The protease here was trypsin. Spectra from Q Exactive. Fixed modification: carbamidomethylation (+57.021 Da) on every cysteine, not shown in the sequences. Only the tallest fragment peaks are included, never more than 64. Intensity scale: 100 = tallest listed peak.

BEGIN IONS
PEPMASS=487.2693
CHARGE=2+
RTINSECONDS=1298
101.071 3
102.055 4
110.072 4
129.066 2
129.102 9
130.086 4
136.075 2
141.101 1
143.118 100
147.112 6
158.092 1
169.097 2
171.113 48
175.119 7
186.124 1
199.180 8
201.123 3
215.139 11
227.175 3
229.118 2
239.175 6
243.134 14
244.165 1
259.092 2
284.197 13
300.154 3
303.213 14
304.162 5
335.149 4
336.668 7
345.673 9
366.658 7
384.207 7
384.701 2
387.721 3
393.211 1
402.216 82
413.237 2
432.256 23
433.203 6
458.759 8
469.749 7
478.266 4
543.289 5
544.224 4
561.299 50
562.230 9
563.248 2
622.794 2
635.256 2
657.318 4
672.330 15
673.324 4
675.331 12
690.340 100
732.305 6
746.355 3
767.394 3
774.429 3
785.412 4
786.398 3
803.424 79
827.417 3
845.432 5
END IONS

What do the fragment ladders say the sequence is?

The precursor at m/z 487.2693, charge 2+, has a neutral mass of 972.524 Da.

y ions, from the C-terminus, starting at water plus a proton (19.018):
y1 147.112: +128.094 = K
y2 303.213: +156.101 = R
y3 432.256: +129.043 = E
y4 561.299: +129.043 = E
y5 690.340: +129.041 = E
y6 803.424: +113.084 = L/I
Step from the last y ion to MH+: 170.11 = a gap that fits A + V, or G + L/I (order open)

b fragments, read from the N-terminus, starting with one proton (1.007):
b2 171.113: +170.106 = a gap that fits A + V, or G + L/I (order open)
b3 284.197: +113.084 = L/I
b4 413.237: +129.040 = E
b(n) 827.417: +414.180 = an unassigned stretch
From: last b ion; to: whole peptide (MH+ - H2O); difference: 128.10 = K

Combined: [170.106]LEEERK. These steps give only the mass of each gap. Mass does not tell L from I, so L stands for either.

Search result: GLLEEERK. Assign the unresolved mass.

170.106: GL, 170.106 by calculation
Whole peptide: calculated 972.524 Da, measured 972.524.

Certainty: 99%
Fragment annotation:
  143.118 a2+
  690.340 y5+
  402.216 y6++
  803.424 y6+
  561.299 y4+
  171.113 b2+
  432.256 y3+
  672.330 y5-H2O+
  243.134 internal LE
  303.213 y2+
  284.197 b3+
  215.139 internal LE-CO
  129.102 y1-H2O+
  345.673 y5++
  458.759 y7++
  199.180 internal LL-CO
  336.668 y5-H2O++
  147.112 y1+
  543.289 y4-H2O+
  102.055 imm(E)
  785.412 y6-H2O+
  130.086 y1-NH3+
  478.266 p-H2O++
  227.175 internal LL
  827.417 b7+
  786.398 y6-NH3+
  259.092 internal EE
  413.237 b4+
  393.211 y6-H2O++